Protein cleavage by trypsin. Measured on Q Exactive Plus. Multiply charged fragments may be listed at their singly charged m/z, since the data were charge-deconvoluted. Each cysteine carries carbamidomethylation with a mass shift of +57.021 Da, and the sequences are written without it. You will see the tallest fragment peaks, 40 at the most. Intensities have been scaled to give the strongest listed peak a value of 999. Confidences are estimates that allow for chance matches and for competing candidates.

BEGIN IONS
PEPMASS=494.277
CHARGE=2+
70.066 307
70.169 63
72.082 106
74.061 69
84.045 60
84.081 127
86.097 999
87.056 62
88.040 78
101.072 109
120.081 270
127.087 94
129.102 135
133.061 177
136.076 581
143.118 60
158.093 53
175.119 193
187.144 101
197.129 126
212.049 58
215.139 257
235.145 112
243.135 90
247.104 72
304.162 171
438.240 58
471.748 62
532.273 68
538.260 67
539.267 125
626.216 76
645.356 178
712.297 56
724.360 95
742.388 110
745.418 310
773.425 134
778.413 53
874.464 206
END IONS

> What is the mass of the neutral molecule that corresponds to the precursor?
The neutral mass is 986.539 Da, from (m/z − 1.00728) × 2.

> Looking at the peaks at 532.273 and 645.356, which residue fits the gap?
Subtraction gives 113.083, which matches the residue mass of leucine or isoleucine (L/I) (113.084).

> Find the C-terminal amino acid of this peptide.
Residue: arginine (R).

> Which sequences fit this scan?
LTQLLDER 99%

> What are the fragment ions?
Imm-T = 74.061, Imm-E-H2O = 84.045, Imm-L/I = 86.097, Imm-D = 88.040, Imm-Q = 101.072, y1-NH3 = 158.093, y1 = 175.119, a2 = 187.144, b2-H2O = 197.129, b2 = 215.139, y2 = 304.162, y4 = 532.273, y5 = 645.356, y7 = 874.464

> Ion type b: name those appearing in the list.
b2.

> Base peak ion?
That peak, m/z 86.097, is Imm-L/I: the immonium ion of leucine or isoleucine.

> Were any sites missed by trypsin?
None.